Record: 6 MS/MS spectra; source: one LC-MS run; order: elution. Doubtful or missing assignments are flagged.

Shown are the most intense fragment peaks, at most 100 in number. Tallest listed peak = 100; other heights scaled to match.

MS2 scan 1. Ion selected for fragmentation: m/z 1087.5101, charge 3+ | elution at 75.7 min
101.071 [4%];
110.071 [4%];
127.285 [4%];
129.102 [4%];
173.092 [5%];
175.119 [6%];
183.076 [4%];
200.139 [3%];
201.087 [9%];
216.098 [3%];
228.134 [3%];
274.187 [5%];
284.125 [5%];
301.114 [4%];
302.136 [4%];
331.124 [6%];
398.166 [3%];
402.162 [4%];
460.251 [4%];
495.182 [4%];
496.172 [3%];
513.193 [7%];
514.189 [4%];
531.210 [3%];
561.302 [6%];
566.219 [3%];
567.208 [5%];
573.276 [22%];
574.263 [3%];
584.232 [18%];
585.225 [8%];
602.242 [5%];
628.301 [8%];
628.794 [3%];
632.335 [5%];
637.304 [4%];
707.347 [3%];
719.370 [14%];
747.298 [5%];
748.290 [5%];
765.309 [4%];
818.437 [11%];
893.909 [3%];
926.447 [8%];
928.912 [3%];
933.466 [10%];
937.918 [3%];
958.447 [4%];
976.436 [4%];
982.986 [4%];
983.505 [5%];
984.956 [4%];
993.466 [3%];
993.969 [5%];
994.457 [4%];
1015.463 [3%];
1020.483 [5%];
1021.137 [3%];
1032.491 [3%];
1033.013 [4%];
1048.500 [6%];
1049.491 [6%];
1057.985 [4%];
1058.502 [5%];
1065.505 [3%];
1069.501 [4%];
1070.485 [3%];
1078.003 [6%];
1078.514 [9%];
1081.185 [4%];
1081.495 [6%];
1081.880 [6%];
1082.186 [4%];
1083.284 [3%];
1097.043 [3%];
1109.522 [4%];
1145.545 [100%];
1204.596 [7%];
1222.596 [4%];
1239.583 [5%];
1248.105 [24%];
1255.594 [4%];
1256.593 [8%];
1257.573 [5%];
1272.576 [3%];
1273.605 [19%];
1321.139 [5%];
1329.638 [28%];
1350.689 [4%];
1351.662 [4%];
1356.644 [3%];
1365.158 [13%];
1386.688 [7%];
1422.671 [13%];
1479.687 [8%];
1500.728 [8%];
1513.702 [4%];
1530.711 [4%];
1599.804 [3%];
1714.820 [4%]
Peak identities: 101.071 is Imm-Q | 110.071 is Imm-H | 173.092 is a2 | 175.119 is y1 | 183.076 is b2-H2O | 200.139 is internal NI-CO | 201.087 is b2 | 216.098 is internal TN | 228.134 is internal NI | 274.187 is y2 | 284.125 is b3-H2O | 301.114 is internal NN(+0.98)A | 302.136 is b3 | 331.124 is internal TNN(+0.98) | 398.166 is b4-H2O | 402.162 is internal ATNN(+0.98) | 460.251 is y4 | 513.193 is b5-H2O | 531.210 is b5 | 561.302 is y5 | 573.276 is y11++ | 584.232 is b6-H2O | 602.242 is b6 | 628.301 is y12-H2O++ | 628.794 is y12-NH3++ | 632.335 is y6 | 637.304 is y12++ | 719.370 is y7 | 747.298 is b7-H2O | 765.309 is b7 | 818.437 is y8 | 926.447 is y17++ | 933.466 is y9 | 982.986 is y18++ | 984.956 is b18-H2O++ | 1020.483 is y28+++ | 1048.500 is y10 | 1057.985 is b19++ | 1081.495 is prec-NH3+++ | 1097.043 is y20++ | 1145.545 is y11 | 1204.596 is y22++ | 1239.583 is y23-NH3++ | 1248.105 is y23++ | 1255.594 is y12-H2O | 1256.593 is y12-H2O isotope | 1273.605 is y12 | 1329.638 is y24++ | 1356.644 is y25-NH3++ | 1365.158 is y25++ | 1386.688 is y13 | 1422.671 is y26++ | 1479.687 is y27++ | 1500.728 is y14 | 1599.804 is y15 | 1714.820 is y16
Peptide candidates:
#1 EATNN(+0.98)AYSNTEVIHDVNIQPDDVSATGEVR with an M+1 precursor: 0.90
Precursor neutral mass: 3259.508 Da (M+1 peak)

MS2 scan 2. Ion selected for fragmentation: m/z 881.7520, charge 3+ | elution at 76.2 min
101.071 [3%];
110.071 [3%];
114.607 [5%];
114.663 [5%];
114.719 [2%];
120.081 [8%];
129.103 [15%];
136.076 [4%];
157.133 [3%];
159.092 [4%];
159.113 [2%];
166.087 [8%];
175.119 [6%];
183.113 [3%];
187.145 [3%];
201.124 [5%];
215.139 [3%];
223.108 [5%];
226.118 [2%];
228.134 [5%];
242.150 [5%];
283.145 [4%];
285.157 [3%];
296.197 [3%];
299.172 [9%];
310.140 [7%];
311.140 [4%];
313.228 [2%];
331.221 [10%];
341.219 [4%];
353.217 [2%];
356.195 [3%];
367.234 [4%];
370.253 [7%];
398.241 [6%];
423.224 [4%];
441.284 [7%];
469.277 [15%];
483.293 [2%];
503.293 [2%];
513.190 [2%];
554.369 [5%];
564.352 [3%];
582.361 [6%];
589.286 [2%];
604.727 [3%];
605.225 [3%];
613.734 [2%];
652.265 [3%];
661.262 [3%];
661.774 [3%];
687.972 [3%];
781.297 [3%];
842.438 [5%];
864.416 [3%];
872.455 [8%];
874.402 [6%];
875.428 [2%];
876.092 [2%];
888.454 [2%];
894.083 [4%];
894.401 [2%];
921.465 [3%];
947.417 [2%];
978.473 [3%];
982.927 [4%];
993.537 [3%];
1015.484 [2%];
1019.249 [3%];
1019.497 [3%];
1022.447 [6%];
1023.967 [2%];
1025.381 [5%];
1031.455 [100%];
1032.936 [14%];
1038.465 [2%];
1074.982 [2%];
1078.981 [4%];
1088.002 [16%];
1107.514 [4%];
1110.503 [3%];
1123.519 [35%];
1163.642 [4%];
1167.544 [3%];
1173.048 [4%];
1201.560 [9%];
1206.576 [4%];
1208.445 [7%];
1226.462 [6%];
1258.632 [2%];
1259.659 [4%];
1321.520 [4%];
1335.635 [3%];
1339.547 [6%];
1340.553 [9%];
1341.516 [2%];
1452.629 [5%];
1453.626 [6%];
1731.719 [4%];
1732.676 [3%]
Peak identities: 101.071 is a2 | 120.081 is Imm-F | 175.119 is y1 | 226.118 is internal PQ | 228.134 is internal GVA | 242.150 is b3 | 299.172 is b4 | 331.221 is y2 | 341.219 is internal ALGV | 398.241 is b5 | 441.284 is a6 | 469.277 is b6 | 554.369 is a7 | 564.352 is b7-H2O | 582.361 is b7 | 874.402 is y14++ | 876.092 is prec-NH3+++ | 982.927 is y16++ | 1015.484 is y8 | 1022.447 is y17-H2O++ | 1031.455 is y17++ | 1078.981 is y18-H2O++ | 1088.002 is y18++ | 1123.519 is y19++ | 1173.048 is y20++ | 1201.560 is y21++
Peptide candidates:
#1 GALGVAIPGC(+57.02)PETFEEPQEQSN(+0.98)RR: 0.70
#2 GALGVAIPGC(+57.02)PETFEEPQ(+0.98)EQSNRR: 0.10
#3 GALGVAIPGC(+57.02)PETFEEPQEQ(+0.98)SNRR: 0.10
Precursor neutral mass: 2642.234 Da

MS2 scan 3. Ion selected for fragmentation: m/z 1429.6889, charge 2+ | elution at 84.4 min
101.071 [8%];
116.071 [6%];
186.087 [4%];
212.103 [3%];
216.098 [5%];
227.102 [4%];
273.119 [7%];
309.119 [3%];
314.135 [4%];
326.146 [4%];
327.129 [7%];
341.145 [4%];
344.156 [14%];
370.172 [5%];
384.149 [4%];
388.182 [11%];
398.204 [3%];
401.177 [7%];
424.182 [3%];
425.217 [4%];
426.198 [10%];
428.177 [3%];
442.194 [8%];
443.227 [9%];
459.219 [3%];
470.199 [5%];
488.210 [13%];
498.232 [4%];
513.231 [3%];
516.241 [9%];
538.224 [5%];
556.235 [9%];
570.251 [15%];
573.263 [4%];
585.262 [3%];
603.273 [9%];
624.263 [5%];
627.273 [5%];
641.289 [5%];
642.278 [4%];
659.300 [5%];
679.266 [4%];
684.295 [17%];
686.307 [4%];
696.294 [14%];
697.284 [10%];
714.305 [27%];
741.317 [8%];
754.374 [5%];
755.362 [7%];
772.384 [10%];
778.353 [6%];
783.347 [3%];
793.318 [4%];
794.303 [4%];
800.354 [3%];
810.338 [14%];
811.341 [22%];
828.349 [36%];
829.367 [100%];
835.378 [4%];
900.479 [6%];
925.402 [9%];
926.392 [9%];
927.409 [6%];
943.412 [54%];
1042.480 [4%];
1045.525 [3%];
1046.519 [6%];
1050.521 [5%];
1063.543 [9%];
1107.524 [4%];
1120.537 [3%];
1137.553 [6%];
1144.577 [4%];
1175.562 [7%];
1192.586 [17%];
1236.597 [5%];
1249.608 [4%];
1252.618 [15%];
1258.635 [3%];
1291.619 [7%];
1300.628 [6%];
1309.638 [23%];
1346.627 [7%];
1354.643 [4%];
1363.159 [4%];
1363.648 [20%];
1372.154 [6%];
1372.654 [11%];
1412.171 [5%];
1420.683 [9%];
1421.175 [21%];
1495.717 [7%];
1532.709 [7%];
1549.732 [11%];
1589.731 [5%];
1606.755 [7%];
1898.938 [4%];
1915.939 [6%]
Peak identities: 101.071 is a1 | 116.071 is y1 | 186.087 is internal QG | 212.103 is internal NP | 216.098 is b2 | 227.102 is internal PE | 273.119 is internal QGS | 314.135 is internal PES | 326.146 is b3-H2O | 327.129 is b3-NH3 | 341.145 is internal NPE | 344.156 is b3 | 370.172 is y4-H2O | 388.182 is y4 | 401.177 is internal SQQG | 425.217 is b4-H2O | 426.198 is b4-NH3 | 428.177 is internal NPES | 442.194 is internal PESQ | 443.227 is b4 | 498.232 is y5-H2O | 513.231 is b5-NH3 | 516.241 is y5 | 570.251 is internal PESQQ | 585.262 is y6-H2O | 603.273 is y6 | 627.273 is internal PESQQG | 641.289 is b6-H2O | 642.278 is b6-NH3 | 659.300 is b6 | 714.305 is y7-H2O | 754.374 is b7-H2O | 755.362 is b7-NH3 | 772.384 is b7 | 829.367 is y8 | 900.479 is b8 | 925.402 is y9-H2O | 926.392 is y9-NH3 | 943.412 is y9 | 1042.480 is y10 | 1045.525 is b9-H2O | 1046.519 is b9-NH3 | 1063.543 is b9 | 1137.553 is y11-H2O | 1175.562 is b10-NH3 | 1192.586 is b10 | 1249.608 is b11 | 1252.618 is y12 | 1291.619 is y13-H2O | 1309.638 is y13 | 1346.627 is b12-NH3 | 1363.159 is b25-H2O++ | 1363.648 is b12 | 1372.154 is b25++ | 1372.654 is b25++ isotope | 1420.683 is prec-H2O++ | 1421.175 is prec-NH3++ | 1495.717 is y14 | 1532.709 is b13-NH3 | 1549.732 is b13 | 1589.731 is b14-NH3 | 1606.755 is b14 | 1898.938 is b17-NH3 | 1915.939 is b17
Peptide candidates:
#1 QSQVSELKYEGNWGPLVNPESQQGSP: 0.99
Precursor neutral mass: 2857.363 Da

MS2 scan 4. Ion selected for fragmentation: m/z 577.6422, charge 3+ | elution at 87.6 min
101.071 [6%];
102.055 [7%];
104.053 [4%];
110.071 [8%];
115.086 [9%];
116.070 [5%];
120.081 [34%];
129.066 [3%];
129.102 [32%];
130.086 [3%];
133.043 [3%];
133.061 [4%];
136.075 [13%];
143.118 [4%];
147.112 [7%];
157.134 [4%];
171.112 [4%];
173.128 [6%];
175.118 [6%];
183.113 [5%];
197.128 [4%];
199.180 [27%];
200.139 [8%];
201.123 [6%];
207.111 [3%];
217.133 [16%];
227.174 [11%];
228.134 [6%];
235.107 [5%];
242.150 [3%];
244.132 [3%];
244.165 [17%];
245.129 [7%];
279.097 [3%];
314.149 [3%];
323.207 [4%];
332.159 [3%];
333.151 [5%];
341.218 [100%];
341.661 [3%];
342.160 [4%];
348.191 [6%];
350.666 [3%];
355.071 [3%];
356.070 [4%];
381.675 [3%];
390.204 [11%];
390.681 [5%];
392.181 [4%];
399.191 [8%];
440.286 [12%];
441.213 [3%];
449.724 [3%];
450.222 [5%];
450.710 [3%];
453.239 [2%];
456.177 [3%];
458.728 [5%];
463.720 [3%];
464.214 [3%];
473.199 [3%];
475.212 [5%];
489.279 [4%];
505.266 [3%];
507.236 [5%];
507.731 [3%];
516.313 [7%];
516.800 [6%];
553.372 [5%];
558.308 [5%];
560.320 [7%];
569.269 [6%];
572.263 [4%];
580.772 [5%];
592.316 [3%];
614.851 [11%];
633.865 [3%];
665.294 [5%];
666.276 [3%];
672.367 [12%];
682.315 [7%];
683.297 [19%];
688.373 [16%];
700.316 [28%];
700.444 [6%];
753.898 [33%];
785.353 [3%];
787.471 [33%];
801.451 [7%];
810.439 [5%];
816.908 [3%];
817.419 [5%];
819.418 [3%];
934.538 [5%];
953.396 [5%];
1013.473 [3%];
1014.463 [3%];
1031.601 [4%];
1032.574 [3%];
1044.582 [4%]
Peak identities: 101.071 is a1 | 120.081 is Imm-F | 129.102 is y1-H2O | 130.086 is y1-NH3 | 147.112 is y1 | 171.112 is y3++ | 197.128 is internal VP | 200.139 is a2 | 207.111 is internal FS-CO | 217.133 is internal PF-CO | 228.134 is b2 | 235.107 is internal FS | 244.165 is y2 | 245.129 is internal PF | 314.149 is internal PFS-H2O | 323.207 is y3-H2O | 332.159 is internal PFS | 341.218 is y3 | 341.661 is b6-H2O++ | 348.191 is internal SFL | 350.666 is b6++ | 390.681 is b7-NH3++ | 399.191 is b7++ | 440.286 is y4 | 453.239 is b4-NH3 | 463.720 is b8-H2O++ | 464.214 is b8-NH3++ | 473.199 is internal KNN(+0.98)N(+0.98) | 507.236 is b9-H2O++ | 507.731 is b9-NH3++ | 553.372 is y5 | 580.772 is b10-H2O++ | 592.316 is internal PFSFL | 682.315 is b6-H2O | 683.297 is b6-NH3 | 700.444 is y6 | 787.471 is y7 | 934.538 is y8 | 1013.473 is b9-H2O | 1031.601 is y9
Peptide candidates:
#1 QVKNN(+0.98)N(+0.98)PFSFLVPPK: 0.35
#2 QVKN(+0.98)NN(+0.98)PFSFLVPPK: 0.30
#3 QVKN(+0.98)N(+0.98)NPFSFLVPPK: 0.25
Precursor neutral mass: 1729.905 Da

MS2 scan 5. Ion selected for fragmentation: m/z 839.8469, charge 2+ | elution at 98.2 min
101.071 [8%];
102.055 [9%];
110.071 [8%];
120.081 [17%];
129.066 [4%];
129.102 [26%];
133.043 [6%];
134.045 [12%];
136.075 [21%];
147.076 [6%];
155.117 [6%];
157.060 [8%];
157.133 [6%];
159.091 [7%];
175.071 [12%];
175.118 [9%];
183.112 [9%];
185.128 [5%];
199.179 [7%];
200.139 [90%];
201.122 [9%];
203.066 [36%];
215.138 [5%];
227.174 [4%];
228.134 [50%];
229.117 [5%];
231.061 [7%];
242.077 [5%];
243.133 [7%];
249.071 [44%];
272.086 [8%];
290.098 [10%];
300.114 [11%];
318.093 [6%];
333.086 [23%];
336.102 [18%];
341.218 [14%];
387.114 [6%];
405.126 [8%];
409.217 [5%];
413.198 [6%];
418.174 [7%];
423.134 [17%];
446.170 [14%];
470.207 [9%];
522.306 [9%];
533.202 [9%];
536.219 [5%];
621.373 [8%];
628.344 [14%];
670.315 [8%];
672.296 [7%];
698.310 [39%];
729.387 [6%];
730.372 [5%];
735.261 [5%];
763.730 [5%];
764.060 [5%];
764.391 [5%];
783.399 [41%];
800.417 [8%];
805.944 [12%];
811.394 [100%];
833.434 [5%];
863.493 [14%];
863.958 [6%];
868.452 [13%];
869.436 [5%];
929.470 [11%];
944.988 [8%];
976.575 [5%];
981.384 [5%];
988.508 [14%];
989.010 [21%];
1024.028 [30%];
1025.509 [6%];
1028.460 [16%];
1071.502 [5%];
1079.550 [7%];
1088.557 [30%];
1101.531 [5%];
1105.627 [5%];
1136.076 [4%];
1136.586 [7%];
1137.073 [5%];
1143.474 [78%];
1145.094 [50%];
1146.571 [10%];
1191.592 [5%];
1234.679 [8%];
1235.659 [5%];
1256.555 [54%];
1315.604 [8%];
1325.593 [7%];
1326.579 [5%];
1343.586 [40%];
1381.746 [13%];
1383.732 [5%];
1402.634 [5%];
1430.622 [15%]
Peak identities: 133.043 is Imm-C(cam) | 134.045 is y1 | 231.061 is y2-H2O | 249.071 is y2 | 272.086 is internal SSD-H2O | 290.098 is internal SSD | 300.114 is b2 | 318.093 is y3-H2O | 333.086 is internal GC(+57.02)D | 336.102 is y3 | 405.126 is y4-H2O | 413.198 is b3 | 423.134 is y4 | 446.170 is internal IGC(+57.02)D | 536.219 is y5 | 670.315 is a6 | 672.296 is b12++ | 698.310 is b6 | 783.399 is a7 | 811.394 is b7 | 981.384 is y9 | 1143.474 is b10 | 1256.555 is b11 | 1343.586 is b12 | 1402.634 is a13 | 1430.622 is b13
Peptide candidates:
#1 C(+39.99)RLGPMIGC(+57.02)DLSSDD: 0.70
Precursor neutral mass: 1677.679 Da

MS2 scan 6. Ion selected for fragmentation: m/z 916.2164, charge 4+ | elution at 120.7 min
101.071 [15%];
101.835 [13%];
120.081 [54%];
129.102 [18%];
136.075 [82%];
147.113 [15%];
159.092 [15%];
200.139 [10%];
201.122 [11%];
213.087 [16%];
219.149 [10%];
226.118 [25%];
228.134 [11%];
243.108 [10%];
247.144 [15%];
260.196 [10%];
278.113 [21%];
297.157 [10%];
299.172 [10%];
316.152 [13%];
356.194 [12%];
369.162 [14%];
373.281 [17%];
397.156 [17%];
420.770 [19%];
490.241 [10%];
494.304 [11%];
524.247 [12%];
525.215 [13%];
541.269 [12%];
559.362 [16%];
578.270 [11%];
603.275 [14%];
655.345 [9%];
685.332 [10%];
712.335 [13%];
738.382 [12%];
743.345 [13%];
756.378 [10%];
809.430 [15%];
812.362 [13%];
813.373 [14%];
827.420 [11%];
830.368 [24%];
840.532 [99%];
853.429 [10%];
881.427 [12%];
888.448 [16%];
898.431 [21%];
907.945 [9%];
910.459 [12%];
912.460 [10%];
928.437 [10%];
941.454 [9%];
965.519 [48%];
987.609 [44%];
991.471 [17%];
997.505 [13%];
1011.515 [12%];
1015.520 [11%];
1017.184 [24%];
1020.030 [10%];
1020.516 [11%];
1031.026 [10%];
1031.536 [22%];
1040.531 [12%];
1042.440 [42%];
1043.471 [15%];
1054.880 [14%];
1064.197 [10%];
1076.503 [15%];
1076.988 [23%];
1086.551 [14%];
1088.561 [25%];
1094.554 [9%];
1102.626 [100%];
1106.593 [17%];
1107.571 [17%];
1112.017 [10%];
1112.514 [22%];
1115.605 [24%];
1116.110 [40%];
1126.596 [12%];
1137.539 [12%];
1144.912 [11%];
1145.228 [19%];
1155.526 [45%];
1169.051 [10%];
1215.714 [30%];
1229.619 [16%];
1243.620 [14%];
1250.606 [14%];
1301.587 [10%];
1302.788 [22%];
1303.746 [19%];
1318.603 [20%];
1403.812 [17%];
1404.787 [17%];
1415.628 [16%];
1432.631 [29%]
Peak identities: 101.071 is a1 | 120.081 is Imm-F | 129.102 is y1-H2O | 136.075 is Imm-Y | 147.113 is y1 | 159.092 is Imm-W | 200.139 is internal NI-CO | 201.122 is internal SI | 213.087 is internal PD | 226.118 is internal PQ | 228.134 is internal NI | 243.108 is b2 | 260.196 is y2 | 278.113 is internal YN | 297.157 is internal PQA | 299.172 is internal IGQ | 316.152 is internal SLD | 356.194 is b3 | 373.281 is y3 | 420.770 is y7++ | 494.304 is y8++ | 524.247 is b5-NH3 | 541.269 is b5 | 559.362 is y4 | 603.275 is internal PDIYN | 812.362 is b8-H2O | 827.420 is y31++++ | 830.368 is b8 | 840.532 is y7 | 987.609 is y8 | 1042.440 is b10 | 1102.626 is y9 | 1106.593 is y21-H2O++ | 1115.605 is y21++ | 1116.110 is y21++ isotope | 1155.526 is b11 | 1215.714 is y10 | 1318.603 is b12 | 1403.812 is y12 | 1415.628 is b13-NH3 | 1432.631 is b13
Peptide candidates:
#1 QNIGQN(+0.98)SSPDIYNPQAGSITTATSLDFPALWLLK: 0.90
Precursor neutral mass: 3660.836 Da

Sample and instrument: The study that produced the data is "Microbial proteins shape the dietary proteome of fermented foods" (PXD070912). Conditions of this sample: material: tempeh; extract: SDS lysate, S-Trap tryptic peptides. Protease for the digest: trypsin. Data were collected with HCD fragmentation on Orbitrap Exploris 480.